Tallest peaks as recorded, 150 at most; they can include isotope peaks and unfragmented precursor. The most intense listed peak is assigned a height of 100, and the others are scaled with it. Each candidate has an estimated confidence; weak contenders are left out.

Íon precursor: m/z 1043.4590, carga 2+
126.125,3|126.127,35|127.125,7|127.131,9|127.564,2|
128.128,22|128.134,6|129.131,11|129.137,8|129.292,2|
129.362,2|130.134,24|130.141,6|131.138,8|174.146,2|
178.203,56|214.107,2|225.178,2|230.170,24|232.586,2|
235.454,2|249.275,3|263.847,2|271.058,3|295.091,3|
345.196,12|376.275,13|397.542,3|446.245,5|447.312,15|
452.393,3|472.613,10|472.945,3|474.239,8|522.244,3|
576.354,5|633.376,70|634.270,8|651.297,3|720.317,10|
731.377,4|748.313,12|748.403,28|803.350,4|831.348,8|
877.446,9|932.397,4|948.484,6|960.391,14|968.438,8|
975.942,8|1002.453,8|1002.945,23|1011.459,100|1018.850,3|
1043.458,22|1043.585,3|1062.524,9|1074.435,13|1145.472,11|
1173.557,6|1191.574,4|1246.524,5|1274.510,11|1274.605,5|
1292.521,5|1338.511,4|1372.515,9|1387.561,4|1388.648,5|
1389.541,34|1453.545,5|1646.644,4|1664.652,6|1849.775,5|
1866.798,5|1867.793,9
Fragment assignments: y1 +K[TMT6plex] at 376.275, y2 +A at 447.312, y3 +E at 576.354, y4 +G at 633.376, y5 +N[Deamidated] at 748.403, y6 +E at 877.446, y7 +A at 948.484, y8 +N at 1062.524, y9 +E at 1191.574, b1 +[TMT6plex]-D at 345.196, b2 +E at 474.239, b3 +C[Carbamidomethyl] at 634.270, b4 +N at 748.313, b9 at 1338.511, b10 +N[Deamidated] at 1453.545, y5-NH3 at 731.377, y9-H2O at 1173.557, y10-CH4SO at 1274.605, y11-CH4SO at 1388.648, b5-CH4SO at 831.348, b6-CH4SO at 960.391, b7-CH4SO at 1074.435, b8-CH4SO at 1145.472, b9-CH4SO at 1274.510, b10-CH4SO at 1389.541, b13-CH4SO at 1646.644, a2 at 446.245, a4 at 720.317, p-CH4SO(2+) at 1011.459, p(2+) at 1043.458, intact tag at 230.170, reporter ion at 126.125, reporter ion at 126.127, reporter ion at 127.125, reporter ion at 127.131, reporter ion at 128.128, reporter ion at 128.134, reporter ion at 129.131, reporter ion at 129.137, reporter ion at 130.134, reporter ion at 130.141, reporter ion at 131.138
Candidate: [TMT6plex]-DEC[Carbamidomethyl]NM[Oxidation]ENAEN[Deamidated]GEAK[TMT6plex]
Estimated confidence: high
Next best: none found
PTMs: a TMT 6/10/11-plex tag on the N-terminus, carbamidomethylation on C3, oxidation on M5, deamidation on N10 and a TMT 6/10/11-plex tag on K14 | Elemental formula: C76[13C]8H134N20[15N]2O35S2 | Theoretical neutral mass: 2084.9032 Da | Precursor error: +0.1 ppm | Bond coverage: 13 of 13 | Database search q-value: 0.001 | Protein match: High mobility group nucleosome-binding domain-containing protein 5 (Hmgn5, Q9JL35)

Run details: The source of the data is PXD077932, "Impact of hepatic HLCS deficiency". Sample organism: Mus musculus. The sample: run type: fraction series; material: liver; genotype: Hlcs floxed; time: 24 h fasted; tmt mix: eGFP-injected control and iCre-injected Hlcs liver knockout; fraction: 22. Protein digestion was performed with trypsin. Fragment spectra were generated by HCD and measured on Orbitrap Fusion Lumos.